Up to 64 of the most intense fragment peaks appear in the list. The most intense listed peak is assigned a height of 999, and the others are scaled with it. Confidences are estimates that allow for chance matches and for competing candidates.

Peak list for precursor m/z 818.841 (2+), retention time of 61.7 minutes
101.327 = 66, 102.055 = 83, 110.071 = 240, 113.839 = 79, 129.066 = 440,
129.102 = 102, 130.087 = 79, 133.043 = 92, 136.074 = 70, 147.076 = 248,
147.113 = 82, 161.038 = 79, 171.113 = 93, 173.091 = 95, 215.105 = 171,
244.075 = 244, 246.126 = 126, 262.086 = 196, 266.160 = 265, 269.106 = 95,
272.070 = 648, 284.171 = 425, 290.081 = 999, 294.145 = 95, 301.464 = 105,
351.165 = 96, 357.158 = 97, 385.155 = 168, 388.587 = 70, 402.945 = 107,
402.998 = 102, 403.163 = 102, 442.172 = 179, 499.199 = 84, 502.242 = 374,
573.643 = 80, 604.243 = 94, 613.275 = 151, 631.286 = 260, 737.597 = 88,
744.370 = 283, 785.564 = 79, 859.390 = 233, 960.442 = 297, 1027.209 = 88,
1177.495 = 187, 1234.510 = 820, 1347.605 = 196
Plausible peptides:
  EC(cam)IGGC(cam)TDLESMHK, 99%
Explained intensity: 71%; Backbone bonds with an ion: 10 of 13; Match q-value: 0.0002; Order not fixed by the main ion series: E1-C2, G5-C6, S11-M12
Identified fragments:
101.327 = 66 (n/a), 102.055 = 83 (a1), 110.071 = 240 (imm(H)), 113.839 = 79 (n/a), 129.066 = 440 (n/a),
129.102 = 102 (y1-H2O), 130.087 = 79 (y1-NH3), 133.043 = 92 (imm(C(cam))), 136.074 = 70 (n/a), 147.076 = 248 (n/a),
147.113 = 82 (y1), 161.038 = 79 (n/a), 171.113 = 93 (internal IG), 173.091 = 95 (n/a), 215.105 = 171 (n/a),
244.075 = 244 (n/a), 246.126 = 126 (n/a), 262.086 = 196 (a2), 266.160 = 265 (y2-H2O), 269.106 = 95 (internal MH),
272.070 = 648 (b2-H2O), 284.171 = 425 (y2), 290.081 = 999 (b2), 294.145 = 95 (n/a), 301.464 = 105 (n/a),
351.165 = 96 (n/a), 357.158 = 97 (n/a), 385.155 = 168 (b3-H2O), 388.587 = 70 (n/a), 402.945 = 107 (n/a),
402.998 = 102 (n/a), 403.163 = 102 (b3), 442.172 = 179 (b4-H2O), 499.199 = 84 (b5-H2O), 502.242 = 374 (y4),
573.643 = 80 (n/a), 604.243 = 94 (n/a), 613.275 = 151 (y5-H2O), 631.286 = 260 (y5), 737.597 = 88 (n/a),
744.370 = 283 (y6), 785.564 = 79 (n/a), 859.390 = 233 (y7), 960.442 = 297 (y8), 1027.209 = 88 (n/a),
1177.495 = 187 (y10), 1234.510 = 820 (y11), 1347.605 = 196 (y12)

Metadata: The sample was obtained from Sus scrofa domesticus. Protease for the digest: trypsin. The spectra come from Q Exactive HF, and fragmentation was by HCD.